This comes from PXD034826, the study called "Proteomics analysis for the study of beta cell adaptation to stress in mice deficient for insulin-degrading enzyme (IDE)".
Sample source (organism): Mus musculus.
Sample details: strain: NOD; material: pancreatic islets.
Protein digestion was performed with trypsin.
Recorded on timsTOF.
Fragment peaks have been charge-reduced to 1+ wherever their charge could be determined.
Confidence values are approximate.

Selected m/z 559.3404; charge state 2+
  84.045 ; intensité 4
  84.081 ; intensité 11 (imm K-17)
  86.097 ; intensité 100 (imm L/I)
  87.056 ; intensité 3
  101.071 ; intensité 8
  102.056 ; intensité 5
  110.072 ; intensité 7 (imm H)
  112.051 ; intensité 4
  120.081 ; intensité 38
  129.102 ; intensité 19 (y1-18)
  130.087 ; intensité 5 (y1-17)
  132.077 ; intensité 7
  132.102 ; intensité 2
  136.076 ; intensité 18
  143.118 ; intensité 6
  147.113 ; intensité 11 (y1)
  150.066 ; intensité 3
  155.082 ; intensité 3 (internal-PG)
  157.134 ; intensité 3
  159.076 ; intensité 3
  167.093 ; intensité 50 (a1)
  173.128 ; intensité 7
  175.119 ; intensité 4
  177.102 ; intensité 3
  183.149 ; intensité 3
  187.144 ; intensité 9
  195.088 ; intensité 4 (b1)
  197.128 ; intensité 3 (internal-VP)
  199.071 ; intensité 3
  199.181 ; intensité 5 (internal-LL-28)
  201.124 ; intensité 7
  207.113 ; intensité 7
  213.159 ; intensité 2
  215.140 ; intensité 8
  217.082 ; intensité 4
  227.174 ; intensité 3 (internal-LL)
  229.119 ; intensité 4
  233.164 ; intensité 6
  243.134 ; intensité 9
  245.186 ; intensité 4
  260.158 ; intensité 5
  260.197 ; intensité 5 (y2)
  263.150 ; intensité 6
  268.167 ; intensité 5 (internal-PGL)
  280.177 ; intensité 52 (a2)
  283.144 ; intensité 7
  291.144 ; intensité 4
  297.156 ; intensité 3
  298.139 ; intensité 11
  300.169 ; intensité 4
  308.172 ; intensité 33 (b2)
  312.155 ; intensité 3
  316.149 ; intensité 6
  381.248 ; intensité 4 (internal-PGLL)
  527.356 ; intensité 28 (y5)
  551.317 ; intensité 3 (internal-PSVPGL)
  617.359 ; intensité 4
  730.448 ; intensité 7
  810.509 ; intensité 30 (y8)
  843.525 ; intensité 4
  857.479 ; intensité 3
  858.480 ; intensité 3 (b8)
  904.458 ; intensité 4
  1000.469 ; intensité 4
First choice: (cam)-HLPSVPGLLK (confidence 70%); or H(cam)LPSVPGLLK (confidence 20%)
Localization is not certain.
Protein's organism: Mus musculus